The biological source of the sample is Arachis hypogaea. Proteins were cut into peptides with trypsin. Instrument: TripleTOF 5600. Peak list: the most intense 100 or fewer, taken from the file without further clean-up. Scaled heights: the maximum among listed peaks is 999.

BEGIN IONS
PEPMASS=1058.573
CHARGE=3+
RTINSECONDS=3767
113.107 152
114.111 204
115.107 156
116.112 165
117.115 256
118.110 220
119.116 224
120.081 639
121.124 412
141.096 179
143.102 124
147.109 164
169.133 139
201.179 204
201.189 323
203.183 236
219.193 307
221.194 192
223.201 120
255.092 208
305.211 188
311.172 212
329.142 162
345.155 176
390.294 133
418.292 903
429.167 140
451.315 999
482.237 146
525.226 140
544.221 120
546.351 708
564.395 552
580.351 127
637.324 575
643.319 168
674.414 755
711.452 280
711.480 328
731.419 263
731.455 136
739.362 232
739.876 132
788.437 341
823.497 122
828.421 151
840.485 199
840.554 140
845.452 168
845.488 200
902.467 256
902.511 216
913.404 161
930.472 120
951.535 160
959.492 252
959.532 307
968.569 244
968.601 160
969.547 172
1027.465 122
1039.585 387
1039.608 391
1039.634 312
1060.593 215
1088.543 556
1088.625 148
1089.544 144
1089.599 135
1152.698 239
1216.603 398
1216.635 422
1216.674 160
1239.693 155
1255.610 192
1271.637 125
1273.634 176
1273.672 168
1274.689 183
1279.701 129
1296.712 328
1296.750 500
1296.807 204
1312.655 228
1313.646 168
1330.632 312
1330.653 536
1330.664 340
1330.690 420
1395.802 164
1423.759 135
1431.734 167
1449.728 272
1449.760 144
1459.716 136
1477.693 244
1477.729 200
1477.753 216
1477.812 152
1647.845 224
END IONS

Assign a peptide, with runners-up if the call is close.
[iTRAQ8plex]-LQQGGGGGEQGGFLGMVGSLAQEFLK[iTRAQ8plex] (0.99)

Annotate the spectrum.
451.32 y1; 564.40 y2; 711.48 y3; 968.57 y5; 1039.61 y6; 1152.70 y7; 1296.75 y9; 1395.80 y10; 418.29 b1; 546.35 b2; 674.41 b3; 845.49 b6; 902.51 b7; 959.53 b8; 1088.54 b9; 1216.64 b10; 1273.63 b11; 1330.66 b12; 1477.73 b13; 1647.85 b15; 823.50 y4-NH3; 951.54 y5-NH3; 1279.70 y9-NH3; 840.49 y13-NH3++; 1255.61 b11-H2O; 1312.66 b12-H2O; 1459.72 b13-H2O; 390.29 a1; 305.21 whole tag; 113.11 reporter ion; 114.11 reporter ion; 115.11 reporter ion; 116.11 reporter ion; 117.12 reporter ion; 118.11 reporter ion; 119.12 reporter ion; 1089.54 b9 isotope

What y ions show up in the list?
y1, y2, y3, y5, y6, y7, y9 and y10.

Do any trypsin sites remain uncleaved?
Count: 0.

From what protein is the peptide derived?
Peptidase C14 caspase domain-containing protein (Ahy_B01g056446, A0A445AYU9), residues 278 to 303.

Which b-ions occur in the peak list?
b1, b2, b3, b6, b7, b8, b9, b10, b11, b12, b13 and b15.